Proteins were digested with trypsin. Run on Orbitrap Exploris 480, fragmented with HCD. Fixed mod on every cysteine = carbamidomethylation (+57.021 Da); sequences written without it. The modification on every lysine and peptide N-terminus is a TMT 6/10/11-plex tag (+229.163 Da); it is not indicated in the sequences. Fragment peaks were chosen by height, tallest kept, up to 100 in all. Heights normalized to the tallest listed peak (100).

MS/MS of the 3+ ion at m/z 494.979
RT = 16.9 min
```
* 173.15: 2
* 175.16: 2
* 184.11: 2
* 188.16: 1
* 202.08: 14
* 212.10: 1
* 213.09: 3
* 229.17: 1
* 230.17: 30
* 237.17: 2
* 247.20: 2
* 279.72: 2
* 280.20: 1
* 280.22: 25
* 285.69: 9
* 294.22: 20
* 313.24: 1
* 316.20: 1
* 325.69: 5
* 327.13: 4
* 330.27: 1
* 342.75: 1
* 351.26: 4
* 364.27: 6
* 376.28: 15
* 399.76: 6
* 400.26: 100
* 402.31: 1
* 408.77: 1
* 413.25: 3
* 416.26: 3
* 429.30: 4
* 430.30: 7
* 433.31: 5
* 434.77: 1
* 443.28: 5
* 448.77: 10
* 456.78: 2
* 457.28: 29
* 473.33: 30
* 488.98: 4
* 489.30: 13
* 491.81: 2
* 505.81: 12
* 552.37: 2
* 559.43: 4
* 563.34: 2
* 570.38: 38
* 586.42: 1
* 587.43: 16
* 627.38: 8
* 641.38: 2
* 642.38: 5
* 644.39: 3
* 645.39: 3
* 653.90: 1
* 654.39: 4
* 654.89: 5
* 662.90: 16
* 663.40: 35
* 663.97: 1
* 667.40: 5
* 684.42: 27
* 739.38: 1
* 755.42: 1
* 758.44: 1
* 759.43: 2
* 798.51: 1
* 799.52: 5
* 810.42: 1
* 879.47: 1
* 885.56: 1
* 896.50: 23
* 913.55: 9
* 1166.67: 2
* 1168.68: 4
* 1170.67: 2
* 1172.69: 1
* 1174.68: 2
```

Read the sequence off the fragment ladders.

Neutral precursor mass: 1481.915 Da, from m/z 494.979 at charge 3+.

Series: y; read from: C-terminus; start: water plus a proton (19.018):
y1 376.28: +357.26 = K(+229.16)
y2 473.33: +97.05 = P
y3 570.38: +97.05 = P
y4 684.42: +114.04 = N
y6 896.50: +212.08 = tentatively D + P, order unknown
Step from the last y ion to MH+: 586.42 = K(+229.16) with the terminal +229.16

b ladder, starting at 1.007 for a proton, read from the N-terminus:
b1 587.43: +586.42 = K(+229.16) with the terminal +229.16
b 913.55: +326.12 = tentatively Y + Y
What is left from the last b ion to MH+ less water: 551.36 = an unresolved gap

Putting the steps together: K{212.08}NPPK. This is not a full sequence.

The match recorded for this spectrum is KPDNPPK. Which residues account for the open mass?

Gap 212.08 -> PD (212.080)
The peptide's calculated mass is 1481.917 Da.

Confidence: 99%
Fragment ions:
400.26: b3 2+
570.38: y3
230.17: intact tag
473.33: y2
457.28: b4 2+
684.42: y4
896.50: y6
294.22: b1 2+
587.43: b1
376.28: y1
489.30: parent-NH3 3+
505.81: b5 2+
448.77: b4-NH3 2+
913.55: b4
285.69: y3 2+
667.40: y4-NH3
488.98: parent-H2O 3+
559.43: a1
327.13: internal PDN
213.09: internal PD
237.17: y2 2+
552.37: y3-H2O
184.11: internal NP-CO
342.75: b2 2+
885.56: a4
879.47: y6-NH3
212.10: internal NP